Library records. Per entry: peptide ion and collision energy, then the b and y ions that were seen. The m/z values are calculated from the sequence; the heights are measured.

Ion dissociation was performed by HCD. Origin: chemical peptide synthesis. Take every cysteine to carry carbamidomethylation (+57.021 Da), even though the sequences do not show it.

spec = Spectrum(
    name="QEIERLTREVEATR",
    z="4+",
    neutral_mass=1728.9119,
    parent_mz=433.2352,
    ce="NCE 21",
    ions=[(276.167, 4, "y(2)"), (347.204, 15, "y(3)"), (410.902, 33, "y(10)³⁺"), (453.916, 100, "y(11)³⁺"), (476.246, 4, "y(4)"), (481.257, 11, "y(8)²⁺"), (491.611, 98, "y(12)³⁺"), (534.625, 26, "y(13)³⁺"), (537.799, 7, "y(9)²⁺")]
)

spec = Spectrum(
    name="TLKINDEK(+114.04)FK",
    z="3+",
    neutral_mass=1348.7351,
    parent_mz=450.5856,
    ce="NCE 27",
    ions=[(147.113, 15, "y(1)"), (215.139, 20, "b(2)"), (294.181, 32, "y(2)"), (343.198, 9, "b(6)²⁺"), (390.698, 2, "y(5)²⁺"), (456.318, 7, "b(4)"), (504.261, 3, "y(7)²⁺"), (528.788, 2, "b(8)²⁺"), (536.319, 48, "y(3)"), (568.309, 100, "y(8)²⁺"), (570.361, 7, "b(5)"), (624.851, 45, "y(9)²⁺"), (665.362, 16, "y(4)"), (685.388, 15, "b(6)"), (780.389, 12, "y(5)"), (814.430, 5, "b(7)"), (894.432, 17, "y(6)"), (1007.516, 19, "y(7)")]
)

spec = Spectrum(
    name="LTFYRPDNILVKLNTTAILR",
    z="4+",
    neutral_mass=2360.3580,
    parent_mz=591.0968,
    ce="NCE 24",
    ions=[(175.119, 1, "y(1)"), (215.139, 19, "b(2)"), (472.324, 4, "y(4)"), (504.251, 2, "b(8)²⁺"), (515.324, 4, "y(9)²⁺"), (564.859, 4, "y(10)²⁺"), (613.039, 4, "y(16)³⁺"), (621.401, 8, "y(11)²⁺"), (667.393, 20, "y(17)³⁺"), (716.416, 100, "y(18)³⁺"), (730.917, 1, "b(12)²⁺"), (734.964, 1, "y(13)²⁺"), (750.099, 41, "y(19)³⁺"), (788.462, 5, "y(7)"), (901.547, 2, "y(8)"), (1007.495, 2, "b(8)")]
)

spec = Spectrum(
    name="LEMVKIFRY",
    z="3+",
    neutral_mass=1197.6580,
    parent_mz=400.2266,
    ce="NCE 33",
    ions=[(182.081, 5, "y(1)"), (243.134, 18, "b(2)"), (338.182, 7, "y(2)"), (363.719, 18, "y(5)²⁺"), (413.253, 8, "y(6)²⁺"), (478.773, 9, "y(7)²⁺"), (485.251, 50, "y(3)"), (543.294, 10, "y(8)²⁺"), (598.335, 89, "y(4)"), (726.430, 100, "y(5)"), (825.498, 39, "y(6)")]
)

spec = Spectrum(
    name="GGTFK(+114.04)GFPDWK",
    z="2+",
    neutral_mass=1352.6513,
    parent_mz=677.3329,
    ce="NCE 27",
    ions=[(147.113, 31, "y(1)"), (216.098, 18, "b(3)"), (333.192, 100, "y(2)"), (363.166, 5, "b(4)"), (448.219, 14, "y(3)"), (545.272, 97, "y(4)"), (569.788, 9, "y(8)²⁺"), (605.304, 39, "b(5)"), (620.311, 6, "y(9)²⁺"), (662.326, 7, "b(6)"), (692.340, 15, "y(5)"), (749.362, 73, "y(6)"), (809.394, 33, "b(7)"), (991.500, 21, "y(7)"), (1021.474, 10, "b(9)")]
)

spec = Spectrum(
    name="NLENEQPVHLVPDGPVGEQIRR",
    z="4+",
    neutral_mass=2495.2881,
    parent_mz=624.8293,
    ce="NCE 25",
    ions=[(175.119, 3, "y(1)"), (228.134, 22, "b(2)"), (357.177, 6, "b(3)"), (408.555, 1, "y(11)³⁺"), (506.288, 30, "y(9)²⁺"), (524.958, 6, "y(14)³⁺"), (590.332, 18, "y(16)³⁺"), (612.328, 29, "y(11)²⁺"), (633.018, 3, "y(17)³⁺"), (661.862, 5, "y(12)²⁺"), (676.032, 8, "y(18)³⁺"), (714.047, 46, "y(19)³⁺"), (718.404, 6, "y(13)²⁺"), (757.061, 100, "y(20)³⁺"), (786.934, 5, "y(14)²⁺"), (794.756, 2, "y(21)³⁺"), (884.995, 15, "y(16)²⁺"), (924.442, 1, "b(8)"), (949.024, 2, "y(17)²⁺")]
)

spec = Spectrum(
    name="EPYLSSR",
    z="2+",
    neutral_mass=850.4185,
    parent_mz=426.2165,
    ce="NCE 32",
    ions=[(175.119, 13, "y(1)"), (262.151, 15, "y(2)"), (349.183, 100, "y(3)"), (361.695, 5, "y(6)²⁺"), (462.267, 59, "y(4)"), (625.330, 66, "y(5)"), (722.383, 2, "y(6)")]
)

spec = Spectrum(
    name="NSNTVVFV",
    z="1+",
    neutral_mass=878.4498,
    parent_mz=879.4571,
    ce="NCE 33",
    ions=[(202.082, 78, "b(2)"), (265.155, 20, "y(2)"), (316.125, 32, "b(3)"), (417.173, 100, "b(4)"), (516.241, 26, "b(5)"), (615.310, 8, "b(6)")]
)

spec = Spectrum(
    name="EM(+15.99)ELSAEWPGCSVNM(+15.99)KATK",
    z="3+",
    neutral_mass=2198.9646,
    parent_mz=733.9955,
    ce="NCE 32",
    ions=[(147.113, 11, "y(1)"), (248.160, 14, "y(2)"), (277.085, 24, "b(2)"), (319.198, 11, "y(3)"), (406.128, 12, "b(3)"), (447.293, 3, "y(4)"), (519.212, 2, "b(4)"), (527.755, 5, "y(9)²⁺"), (556.265, 9, "y(10)²⁺"), (594.328, 5, "y(5)"), (604.792, 100, "y(11)²⁺"), (697.831, 27, "y(12)²⁺"), (708.371, 15, "y(6)"), (762.353, 4, "y(13)²⁺"), (797.871, 7, "y(14)²⁺"), (806.324, 3, "b(7)"), (807.439, 5, "y(7)"), (841.387, 11, "y(15)²⁺"), (894.471, 12, "y(8)"), (897.929, 5, "y(16)²⁺"), (992.403, 2, "b(8)"), (1054.502, 8, "y(9)"), (1111.523, 18, "y(10)"), (1208.576, 79, "y(11)"), (1394.656, 2, "y(12)")]
)

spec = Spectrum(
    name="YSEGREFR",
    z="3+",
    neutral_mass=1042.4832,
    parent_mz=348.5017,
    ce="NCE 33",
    ions=[(175.119, 25, "y(1)"), (304.169, 4, "y(4)²⁺"), (322.187, 43, "y(2)"), (332.680, 51, "y(5)²⁺"), (397.201, 20, "y(6)²⁺"), (440.717, 100, "y(7)²⁺"), (451.230, 15, "y(3)")]
)